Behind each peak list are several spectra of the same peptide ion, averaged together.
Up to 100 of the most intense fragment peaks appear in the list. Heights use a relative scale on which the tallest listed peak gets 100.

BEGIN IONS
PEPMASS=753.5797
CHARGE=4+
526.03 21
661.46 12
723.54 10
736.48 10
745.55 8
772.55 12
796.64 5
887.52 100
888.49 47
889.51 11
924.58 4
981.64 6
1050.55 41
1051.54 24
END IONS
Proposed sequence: DHASQHVSDSMMM(+15.99)NAGFVYPENTPTTK (prob. 0.20); or DHASQHVSDSMM(+15.99)MNAGFVYPENTPTTK (prob. 0.20); or DHASQHVSDSM(+15.99)MMNAGFVYPENTPTTK (prob. 0.20); or another sequence or form (prob. 0.40)
Fragment assignments (top candidate): 661.46 [y6], 887.52 [y8], 1050.55 [y9], 526.03 [y9 2+], 981.64 [b18 2+], 772.55 [y7-H2O], 888.49 [y8 iso1], 1051.54 [y9 iso1]

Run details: The origin of the sample is Zea mays. The method of fragmentation was HCD. Fragments were measured at unit resolution, so match them within 0.5 m/z.